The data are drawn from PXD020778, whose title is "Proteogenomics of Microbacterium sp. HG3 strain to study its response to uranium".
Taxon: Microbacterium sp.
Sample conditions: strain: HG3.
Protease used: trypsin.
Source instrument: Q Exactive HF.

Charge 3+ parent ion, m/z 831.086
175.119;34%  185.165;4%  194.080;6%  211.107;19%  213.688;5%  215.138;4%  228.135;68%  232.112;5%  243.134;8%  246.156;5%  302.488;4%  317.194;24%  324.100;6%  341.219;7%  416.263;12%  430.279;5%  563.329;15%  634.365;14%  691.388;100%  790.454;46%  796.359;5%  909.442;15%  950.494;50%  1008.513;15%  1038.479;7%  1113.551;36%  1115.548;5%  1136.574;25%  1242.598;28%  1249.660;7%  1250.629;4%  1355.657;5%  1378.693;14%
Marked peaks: y7 (691.39); b2 (228.14); y9 (950.49); y8 (790.45); y10 (1113.55); y1 (175.12); y11 (1242.60); b11 (1136.57); y3 (317.19); b2-NH3 (211.11); y5 (563.33); b10 (1008.51); b13 (1378.69); y6 (634.37); y4 (416.26); int IE (243.13); b19(2+) (1038.48); b12 (1249.66); b3 (341.22); int YC(cam) (324.10); y2 (246.16); y12 (1355.66); int IE-CO (215.14)
Proposed peptide: VQLSAAHTAEQIEYC(cam)VGAFVAAR (99%)
Modified residues: carbamidomethylation on C15 | Formula: C109H171N31O34S | Theoretical neutral mass: 2490.2325 Da | Bonds covered: 15 of 22 | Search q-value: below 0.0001 | Neutral mass: 2490.236 Da | Order not shown by the fragments: V1-Q2, S4-E10